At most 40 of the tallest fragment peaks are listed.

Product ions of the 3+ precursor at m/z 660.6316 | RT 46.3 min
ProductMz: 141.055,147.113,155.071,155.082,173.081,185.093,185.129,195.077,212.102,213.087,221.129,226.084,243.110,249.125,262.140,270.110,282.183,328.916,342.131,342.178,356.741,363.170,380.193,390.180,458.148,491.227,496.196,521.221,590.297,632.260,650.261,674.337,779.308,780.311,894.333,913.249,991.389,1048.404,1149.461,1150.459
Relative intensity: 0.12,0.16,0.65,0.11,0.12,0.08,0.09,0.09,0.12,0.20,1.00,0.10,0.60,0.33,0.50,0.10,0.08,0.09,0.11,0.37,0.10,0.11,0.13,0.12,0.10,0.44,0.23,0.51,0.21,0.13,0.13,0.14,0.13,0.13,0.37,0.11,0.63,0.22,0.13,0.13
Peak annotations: 147.113 -> y1 | 155.082 -> internal GP | 185.093 -> internal PD-28 | 213.087 -> internal PD | 221.129 -> a2 | 243.110 -> internal NQ | 249.125 -> b2 | 262.140 -> y2 | 270.110 -> internal GPD | 342.131 -> internal PDE | 342.178 -> internal NQV | 363.170 -> b3 | 390.180 -> internal FNQ | 491.227 -> b4 | 496.196 -> y9^2+ | 521.221 -> y5 | 590.297 -> b5 | 632.260 -> y6-18 | 650.261 -> y6 | 779.308 -> y7 | 780.311 -> y7 isotope | 894.333 -> y8 | 991.389 -> y9 | 1048.404 -> y10 | 1149.461 -> y11 | 1150.459 -> y11 isotope
Match: TFNQVIQTGPDEEGSDDK
Match probability: 99%
Calculated monoisotopic mass: 1978.8756 Da; Intensity explained: 78%; Backbone bonds with an ion: 13 of 17; Neutral mass: 1978.873 Da

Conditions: The sample under study is from Homo sapiens. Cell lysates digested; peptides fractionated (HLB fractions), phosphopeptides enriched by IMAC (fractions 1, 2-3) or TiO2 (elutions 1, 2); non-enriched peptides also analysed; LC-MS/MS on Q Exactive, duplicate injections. Sample details: material: cultured colon cancer cells; method: Q Exactive LC-MS/MS. For these spectra the fragmentation method was HCD.